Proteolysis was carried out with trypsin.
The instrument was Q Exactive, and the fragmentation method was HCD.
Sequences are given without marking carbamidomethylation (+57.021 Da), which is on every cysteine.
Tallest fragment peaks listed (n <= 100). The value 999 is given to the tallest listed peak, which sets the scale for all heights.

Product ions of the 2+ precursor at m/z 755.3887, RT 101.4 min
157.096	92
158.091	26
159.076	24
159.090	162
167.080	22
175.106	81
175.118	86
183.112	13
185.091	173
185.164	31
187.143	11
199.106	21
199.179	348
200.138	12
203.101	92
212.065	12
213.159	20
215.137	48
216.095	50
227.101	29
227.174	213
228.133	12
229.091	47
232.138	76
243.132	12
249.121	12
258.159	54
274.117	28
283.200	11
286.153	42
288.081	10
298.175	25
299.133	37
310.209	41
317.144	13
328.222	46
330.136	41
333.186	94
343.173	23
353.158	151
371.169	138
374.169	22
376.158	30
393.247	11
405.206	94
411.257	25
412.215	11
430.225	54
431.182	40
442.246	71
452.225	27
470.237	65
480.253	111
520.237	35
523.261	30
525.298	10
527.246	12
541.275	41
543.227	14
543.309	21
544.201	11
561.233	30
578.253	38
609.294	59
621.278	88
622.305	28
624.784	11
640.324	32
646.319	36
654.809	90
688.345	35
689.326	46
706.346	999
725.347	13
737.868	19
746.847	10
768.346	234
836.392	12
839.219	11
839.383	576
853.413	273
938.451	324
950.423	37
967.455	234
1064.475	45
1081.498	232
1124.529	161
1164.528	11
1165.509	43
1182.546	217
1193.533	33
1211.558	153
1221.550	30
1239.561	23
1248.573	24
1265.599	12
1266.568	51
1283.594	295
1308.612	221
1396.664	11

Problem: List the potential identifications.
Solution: {"LLTTNNFPEFTGR": "99%"}

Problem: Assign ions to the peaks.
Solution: 175.118: y1, 232.138: y2, 333.186: y3, 480.253: y4, 609.294: y5, 706.346: y6, 853.413: y7, 967.455: y8, 1081.498: y9, 1182.546: y10, 1283.594: y11, 1396.664: y12, 227.174: b2, 328.222: b3, 543.309: b5, 158.091: y1-NH3, 689.326: y6-NH3, 836.392: y7-NH3, 950.423: y8-NH3, 1064.475: y9-NH3, 1164.528: y10-H2O, 1165.509: y10-NH3, 1266.568: y11-NH3, 310.209: b3-H2O, 411.257: b4-H2O, 525.298: b5-H2O, 640.324: b6-NH3, 199.179: a2, 159.076: int TG, 187.143: int LT-CO, 199.106: int PE-CO, 215.137: int LT, 216.095: int TN, 227.101: int PE, 229.091: int NN, 249.121: int FT, 299.133: int TTN-H2O, 317.144: int TTN, 330.136: int TNN, 374.169: int FPE, 376.158: int NNF, 430.225: int LTTN, 431.182: int TTNN
Further peaks fit a co-eluting peptide: TTPSWVAFTESER [z=2] - 203.101: b2, 621.278: y5, 768.346: y6, 839.383: y7, 938.451: y8, 1124.529: y9, 1211.558: y10, 1308.612: y11